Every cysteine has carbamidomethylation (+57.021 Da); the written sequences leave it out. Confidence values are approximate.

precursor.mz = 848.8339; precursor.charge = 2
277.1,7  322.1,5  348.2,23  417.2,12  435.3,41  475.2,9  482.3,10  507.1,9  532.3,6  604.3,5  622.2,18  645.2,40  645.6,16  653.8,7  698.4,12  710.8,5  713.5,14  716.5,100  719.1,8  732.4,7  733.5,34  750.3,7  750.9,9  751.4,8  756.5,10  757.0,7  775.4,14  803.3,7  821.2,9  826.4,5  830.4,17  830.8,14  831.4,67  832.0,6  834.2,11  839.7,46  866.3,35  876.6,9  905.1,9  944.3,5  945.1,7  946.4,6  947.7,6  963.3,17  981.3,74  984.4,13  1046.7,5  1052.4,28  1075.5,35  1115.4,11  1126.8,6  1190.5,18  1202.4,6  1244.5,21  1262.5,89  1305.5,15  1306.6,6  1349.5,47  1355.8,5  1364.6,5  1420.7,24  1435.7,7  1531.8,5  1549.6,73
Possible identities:
  YALSPLADDEDDDEE: 99%
Chemical formula: C70H101N15O34 | Calculated monoisotopic mass: 1695.6635 Da | Intensity explained: 72% | Cleavages seen: 12 of 14 | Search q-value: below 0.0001 | Protein match: Uncharacterized protein (AB1Y20_014159, A0AB34IFF9) | Residues: 123-137 | Protein's organism: Prymnesium parvum | Measured neutral mass: 1695.653 Da
Peak labels: [(277.1, "y2 +EE"), (507.1, "y4 +DD"), (622.2, "y5 +D"), (751.4, "y6 +E"), (866.3, "y7 +D"), (981.3, "y8 +D"), (1052.4, "y9 +A"), (1262.5, "y11 +PL"), (1349.5, "y12 +S"), (348.2, "b3 +YAL"), (435.3, "b4 +S"), (532.3, "b5 +P"), (645.2, "b6 +L"), (716.5, "b7 +A"), (831.4, "b8 +D"), (946.4, "b9 +D"), (1075.5, "b10 +E"), (1190.5, "b11 +D"), (1305.5, "b12 +D"), (1420.7, "b13 +D"), (1549.6, "b14 +E"), (963.3, "y8-H2O"), (1244.5, "y11-H2O"), (417.2, "b4-H2O"), (698.4, "b7-H2O"), (839.7, "prec-H2O++"), (1306.6, "b12 isotope")]

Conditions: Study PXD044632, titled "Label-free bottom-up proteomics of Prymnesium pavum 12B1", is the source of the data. In terms of species, the sample is from Prymnesium parvum. Sample conditions: strain: 12B1; material: lyophilized cell pellet; extract: tryptic peptides (urea/SDS lysate). The protein sample was treated with trypsin for digestion. Setup: Orbitrap Fusion, CID. The fragment scans are low resolution (about ±0.5 m/z).